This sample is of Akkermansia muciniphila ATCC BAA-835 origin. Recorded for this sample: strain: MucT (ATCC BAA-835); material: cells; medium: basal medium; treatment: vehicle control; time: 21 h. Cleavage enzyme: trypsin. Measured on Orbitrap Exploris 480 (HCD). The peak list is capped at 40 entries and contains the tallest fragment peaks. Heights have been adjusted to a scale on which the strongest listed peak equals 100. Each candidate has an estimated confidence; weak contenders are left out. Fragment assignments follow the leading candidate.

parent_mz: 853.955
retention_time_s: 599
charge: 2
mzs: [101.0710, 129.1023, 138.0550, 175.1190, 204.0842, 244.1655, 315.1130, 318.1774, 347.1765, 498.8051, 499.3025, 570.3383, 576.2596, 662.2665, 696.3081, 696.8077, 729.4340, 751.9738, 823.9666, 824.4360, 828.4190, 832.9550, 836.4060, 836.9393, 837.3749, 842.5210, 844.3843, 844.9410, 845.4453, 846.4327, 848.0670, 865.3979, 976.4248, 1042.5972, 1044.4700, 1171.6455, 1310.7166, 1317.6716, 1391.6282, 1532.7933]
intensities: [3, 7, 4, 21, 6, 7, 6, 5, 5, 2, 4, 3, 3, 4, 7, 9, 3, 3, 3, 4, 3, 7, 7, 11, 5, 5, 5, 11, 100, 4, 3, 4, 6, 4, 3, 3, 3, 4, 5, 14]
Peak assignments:
ion	m/z
immonium Q	101.0710
y1+	175.1190
y7+	729.4340
y8+	842.5210
precursor-H2O++	844.9410
precursor-NH3++	845.4453
b7+	865.3979
y10+	1042.5972
y11+	1171.6455
y12-NH3+	1310.7166
b14+	1532.7933
First choice: NHQREAEIVAQAGKR, probability 0.90
Modifications: none
Theoretical neutral mass: 1705.8972 Da
Explained intensity: 55%
Bonds covered: 5 of 14
Protein: Protein translocase subunit SecA (secA, B2UPV6)
Position in protein: 656-670
Protein's organism: Akkermansia muciniphila
Precursor neutral mass: 1705.895 Da